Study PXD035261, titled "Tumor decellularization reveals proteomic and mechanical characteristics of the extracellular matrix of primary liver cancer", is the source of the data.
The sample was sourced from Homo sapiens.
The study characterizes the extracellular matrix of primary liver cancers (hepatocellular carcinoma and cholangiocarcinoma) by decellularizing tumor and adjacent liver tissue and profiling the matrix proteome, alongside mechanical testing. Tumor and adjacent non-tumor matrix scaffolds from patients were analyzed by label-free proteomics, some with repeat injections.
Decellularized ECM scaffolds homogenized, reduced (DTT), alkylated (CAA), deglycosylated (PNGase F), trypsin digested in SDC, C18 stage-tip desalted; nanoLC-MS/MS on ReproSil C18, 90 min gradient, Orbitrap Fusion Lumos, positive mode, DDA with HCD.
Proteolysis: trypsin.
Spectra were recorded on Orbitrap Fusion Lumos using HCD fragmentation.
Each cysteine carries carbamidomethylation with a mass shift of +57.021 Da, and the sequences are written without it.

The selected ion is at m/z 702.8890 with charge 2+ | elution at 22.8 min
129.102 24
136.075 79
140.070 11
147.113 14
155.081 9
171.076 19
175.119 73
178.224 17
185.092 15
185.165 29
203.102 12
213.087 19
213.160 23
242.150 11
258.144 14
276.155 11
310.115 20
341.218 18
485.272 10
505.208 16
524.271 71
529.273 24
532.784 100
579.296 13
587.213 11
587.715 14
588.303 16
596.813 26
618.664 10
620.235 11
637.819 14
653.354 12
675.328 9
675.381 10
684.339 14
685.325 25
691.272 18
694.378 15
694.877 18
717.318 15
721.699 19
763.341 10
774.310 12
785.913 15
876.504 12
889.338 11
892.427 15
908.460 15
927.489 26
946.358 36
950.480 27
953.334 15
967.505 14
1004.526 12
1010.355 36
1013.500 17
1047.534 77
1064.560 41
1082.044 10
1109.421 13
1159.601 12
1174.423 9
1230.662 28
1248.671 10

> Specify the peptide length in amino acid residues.
It contains 12 residues.

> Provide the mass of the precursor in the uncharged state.
Multiplying (m/z − 1.00728) by 2 gives a neutral mass of 1403.763 Da.

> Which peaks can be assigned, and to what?
175.119 y1 | 185.165 a2 | 213.160 b2 | 242.150 int(LQ) | 341.218 b3 | 524.271 y9-NH3 2+ | 529.273 y4 | 532.784 y9 2+ | 588.303 y10-NH3 2+ | 596.813 y10 2+ | 653.354 y11 2+ | 694.378 precursor-NH3 2+ | 694.877 precursor-NH3 2+ iso1 | 876.504 b8 | 950.480 y8-NH3 | 967.505 y8 | 1047.534 y9-NH3 | 1064.560 y9 | 1230.662 b11

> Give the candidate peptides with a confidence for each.
VLQPPANRPQER
ID confidence: near certain, 99%

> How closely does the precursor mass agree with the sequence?
The error is +0.1 ppm, given a calculated m/z of 702.8889.

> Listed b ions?
b2, b3, b8 and b11.